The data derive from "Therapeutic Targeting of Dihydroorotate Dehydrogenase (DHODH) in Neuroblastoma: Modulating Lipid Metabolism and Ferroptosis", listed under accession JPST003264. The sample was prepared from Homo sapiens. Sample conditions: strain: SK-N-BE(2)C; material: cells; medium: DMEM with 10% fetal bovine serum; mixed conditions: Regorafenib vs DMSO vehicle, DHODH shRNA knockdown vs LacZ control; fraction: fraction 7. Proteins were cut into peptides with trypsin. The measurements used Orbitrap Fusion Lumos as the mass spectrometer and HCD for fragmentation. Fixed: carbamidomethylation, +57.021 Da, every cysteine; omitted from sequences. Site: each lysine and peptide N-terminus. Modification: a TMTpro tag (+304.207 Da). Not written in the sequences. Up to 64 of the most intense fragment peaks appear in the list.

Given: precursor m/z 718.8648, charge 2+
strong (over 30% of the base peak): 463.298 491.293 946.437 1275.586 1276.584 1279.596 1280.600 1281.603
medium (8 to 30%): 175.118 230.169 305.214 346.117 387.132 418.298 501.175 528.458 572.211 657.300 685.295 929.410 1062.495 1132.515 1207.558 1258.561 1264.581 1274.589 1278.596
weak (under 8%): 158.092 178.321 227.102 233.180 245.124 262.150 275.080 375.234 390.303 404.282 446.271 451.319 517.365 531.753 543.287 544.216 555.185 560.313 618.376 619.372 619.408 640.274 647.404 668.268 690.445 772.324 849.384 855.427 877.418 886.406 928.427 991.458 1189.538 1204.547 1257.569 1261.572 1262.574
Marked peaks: y1 +R 175.118; y2 +S 262.150; y3 +L 375.234; y4 +A 446.271; y5 +N 560.313; y7 +EC 849.384; y8 +P 946.437; b1 +W 491.293; b4 +PEC 877.418; b5 +N 991.458; b6 +A 1062.495; y1-NH3 158.092; y2-NH3 245.124; y5-NH3 543.287; y8-H2O 928.427; y8-NH3 929.410; a1 463.298; CNA internal 346.117; PEC internal 387.132; PECN internal 501.175; PECNA internal 572.211; PECNAL internal 685.295; intact tag 305.214
ID: WPECNALSR
Match probability: 0.99
Calculated monoisotopic mass: 1435.7203 Da
Share of listed intensity explained: 41%
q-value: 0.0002
Organism: Homo sapiens
Order not fixed by the main ion series: E3-C4